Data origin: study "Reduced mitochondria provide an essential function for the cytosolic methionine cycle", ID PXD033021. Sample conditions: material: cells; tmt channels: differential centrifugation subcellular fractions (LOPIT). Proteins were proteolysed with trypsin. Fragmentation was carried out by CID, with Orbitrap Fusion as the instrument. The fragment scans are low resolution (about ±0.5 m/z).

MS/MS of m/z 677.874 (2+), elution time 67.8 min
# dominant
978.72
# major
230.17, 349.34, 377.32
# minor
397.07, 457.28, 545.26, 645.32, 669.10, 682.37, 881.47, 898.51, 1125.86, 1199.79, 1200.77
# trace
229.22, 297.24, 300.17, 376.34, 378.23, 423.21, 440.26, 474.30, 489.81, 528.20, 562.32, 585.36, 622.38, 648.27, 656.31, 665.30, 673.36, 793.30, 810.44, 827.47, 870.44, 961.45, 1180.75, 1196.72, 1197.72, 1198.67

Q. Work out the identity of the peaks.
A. 457.28 y5; 585.36 y7 +GA; 682.37 y8 +P; 978.72 y11 +PAQ; 377.32 b1 +(tmt)-F; 474.30 b2 +P; 545.26 b3 +A; 673.36 b4 +Q; 827.47 b6 +PG; 898.51 b7 +A; 440.26 y5-NH3; 665.30 y8-NH3; 349.34 a1; 645.32 a4; 870.44 a7; 669.10 prec-H2O^2; 378.23 b1 iso1

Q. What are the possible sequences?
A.
  (tmt)-FPAQPGAPAGGR, very high, 99%

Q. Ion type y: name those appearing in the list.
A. y5, y7, y8 and y11.